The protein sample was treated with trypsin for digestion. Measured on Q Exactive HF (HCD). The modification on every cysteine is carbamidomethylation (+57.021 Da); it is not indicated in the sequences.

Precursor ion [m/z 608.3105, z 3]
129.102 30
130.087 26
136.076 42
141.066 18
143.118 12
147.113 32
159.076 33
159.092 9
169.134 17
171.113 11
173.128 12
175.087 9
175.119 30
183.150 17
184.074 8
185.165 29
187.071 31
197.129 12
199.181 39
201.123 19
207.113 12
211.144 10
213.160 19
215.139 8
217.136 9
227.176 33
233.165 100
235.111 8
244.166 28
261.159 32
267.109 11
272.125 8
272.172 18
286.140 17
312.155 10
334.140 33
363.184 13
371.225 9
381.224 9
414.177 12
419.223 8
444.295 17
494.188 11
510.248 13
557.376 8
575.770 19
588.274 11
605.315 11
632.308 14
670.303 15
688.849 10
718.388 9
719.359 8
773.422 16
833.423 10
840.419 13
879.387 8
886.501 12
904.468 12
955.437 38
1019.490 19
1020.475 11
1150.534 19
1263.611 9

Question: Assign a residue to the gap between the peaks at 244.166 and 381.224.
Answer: The spacing of 137.058 matches histidine (H), whose residue mass is 137.059.

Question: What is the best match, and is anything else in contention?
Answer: GEFIILMDADLSHHPK, 0.99

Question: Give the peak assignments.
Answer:
129.102 y1-H2O
130.087 y1-NH3
147.113 y1
159.076 a2
187.071 b2
244.166 y2
334.140 b3
381.224 y3
510.248 y9++
575.770 y10++
605.315 y5
632.308 y11++
688.849 y12++
833.423 y7
904.468 y8
1019.490 y9
1150.534 y10
1263.611 y11

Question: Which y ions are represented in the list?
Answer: y1, y2, y3, y5, y7, y8, y9, y10, y11 and y12.